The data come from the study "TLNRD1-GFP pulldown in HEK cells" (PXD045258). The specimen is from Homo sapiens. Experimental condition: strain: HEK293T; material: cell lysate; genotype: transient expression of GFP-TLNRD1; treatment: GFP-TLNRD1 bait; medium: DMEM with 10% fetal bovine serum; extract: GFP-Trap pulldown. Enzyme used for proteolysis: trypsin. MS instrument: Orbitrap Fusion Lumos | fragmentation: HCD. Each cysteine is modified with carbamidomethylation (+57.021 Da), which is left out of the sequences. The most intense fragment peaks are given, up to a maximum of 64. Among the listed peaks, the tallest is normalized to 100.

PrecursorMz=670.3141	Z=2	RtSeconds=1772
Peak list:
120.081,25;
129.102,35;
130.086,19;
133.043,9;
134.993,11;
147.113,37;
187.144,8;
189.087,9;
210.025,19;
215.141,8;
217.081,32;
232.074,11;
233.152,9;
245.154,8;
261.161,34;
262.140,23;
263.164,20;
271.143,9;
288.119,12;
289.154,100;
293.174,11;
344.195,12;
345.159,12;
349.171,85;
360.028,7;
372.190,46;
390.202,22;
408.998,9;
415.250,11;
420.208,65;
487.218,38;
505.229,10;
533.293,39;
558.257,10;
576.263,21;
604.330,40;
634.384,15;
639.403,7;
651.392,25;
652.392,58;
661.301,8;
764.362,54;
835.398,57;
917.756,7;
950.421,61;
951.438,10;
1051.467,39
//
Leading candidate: [Formyl]-FLTDACALASDK
Probability correct: 0.90
Other possibilities: none
Modifications: formylation on the N-terminus | Chemical formula: C57H90N14O21S | Share of listed intensity explained: 79% | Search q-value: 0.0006 | Protein: Talin rod domain-containing protein 1 (TLNRD1, Q9H1K6) | Taxon: Homo sapiens | Neutral mass: 1338.614 Da | Order not fixed by the main ion series: F1-L2
Peak annotations: 147.113 -> y1 | 262.140 -> y2 | 349.171 -> y3 | 420.208 -> y4 | 533.293 -> y5 | 604.330 -> y6 | 764.362 -> y7 | 835.398 -> y8 | 950.421 -> y9 | 1051.467 -> y10 | 289.154 -> b2 | 390.202 -> b3 | 505.229 -> b4 | 576.263 -> b5 | 129.102 -> y1-18 | 130.086 -> y1-17 | 271.143 -> b2-18 | 372.190 -> b3-18 | 487.218 -> b4-18 | 558.257 -> b5-18 | 261.161 -> a2 | 661.301 -> p-18(2+) | 189.087 -> internal TD-28 | 217.081 -> internal TD | 232.074 -> internal AC | 288.119 -> internal TDA | 345.159 -> internal CAL | 120.081 -> imm(F) | 133.043 -> imm(C(cam))